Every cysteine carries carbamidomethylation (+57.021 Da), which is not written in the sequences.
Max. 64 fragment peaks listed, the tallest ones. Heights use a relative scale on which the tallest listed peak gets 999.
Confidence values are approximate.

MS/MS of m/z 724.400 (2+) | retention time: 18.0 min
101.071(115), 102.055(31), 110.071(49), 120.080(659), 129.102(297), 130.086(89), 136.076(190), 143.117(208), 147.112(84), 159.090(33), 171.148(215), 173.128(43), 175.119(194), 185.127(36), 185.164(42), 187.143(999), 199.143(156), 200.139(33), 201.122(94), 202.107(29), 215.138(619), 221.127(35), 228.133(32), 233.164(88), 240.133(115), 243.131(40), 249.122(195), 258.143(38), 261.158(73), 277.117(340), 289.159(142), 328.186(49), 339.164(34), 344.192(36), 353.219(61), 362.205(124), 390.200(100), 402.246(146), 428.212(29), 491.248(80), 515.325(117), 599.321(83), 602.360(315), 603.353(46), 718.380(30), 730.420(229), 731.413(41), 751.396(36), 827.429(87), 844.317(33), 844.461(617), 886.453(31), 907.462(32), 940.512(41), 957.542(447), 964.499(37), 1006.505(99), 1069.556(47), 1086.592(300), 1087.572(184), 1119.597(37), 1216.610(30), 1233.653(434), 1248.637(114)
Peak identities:
ion	m/z
y1	175.119
y2	289.159
y3	402.246
y4	515.325
y5	602.360
y6	730.420
y7	844.461
y8	957.542
y9	1086.592
y10	1233.653
b2	215.138
b3	362.205
b4	491.248
b6	718.380
y7-17	827.429
y8-17	940.512
y9-17	1069.556
y10-17	1216.610
b3-18	344.192
a2	187.143
internal SL-28	173.128
internal LN-28	200.139
internal SL	201.122
internal LN	228.133
internal LF-28	233.164
internal EL	243.131
internal FE-28	249.122
internal LF	261.158
internal FE	277.117
internal LFE	390.200
immonium Q	101.071
immonium E	102.055
immonium F	120.080
Leading candidate: TLFELNQSLLNR
Match probability: 99%
Modified residues: none
Chemical formula: C64H106N18O20
Theoretical neutral mass: 1446.7831 Da
Intensity explained: 73%
Backbone bonds with an ion: 10 of 11
Source protein: Activating signal cointegrator 1 complex subunit 2 homolog (ascc2, Q54VC4)
Neutral mass: 1446.785 Da

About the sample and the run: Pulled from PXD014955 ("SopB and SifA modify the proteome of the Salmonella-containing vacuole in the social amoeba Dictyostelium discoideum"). Species in the dataset: Dictyostelium discoideum and Salmonella enterica subsp. enterica serovar Typhimurium str. 14028S. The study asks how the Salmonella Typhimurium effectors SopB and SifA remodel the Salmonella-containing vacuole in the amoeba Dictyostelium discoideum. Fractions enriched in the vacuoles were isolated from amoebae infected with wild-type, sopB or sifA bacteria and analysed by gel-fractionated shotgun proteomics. Recorded for this sample: fraction: gel slice 3. The proteins were cleaved with trypsin. Acquisition: HCD on Q Exactive.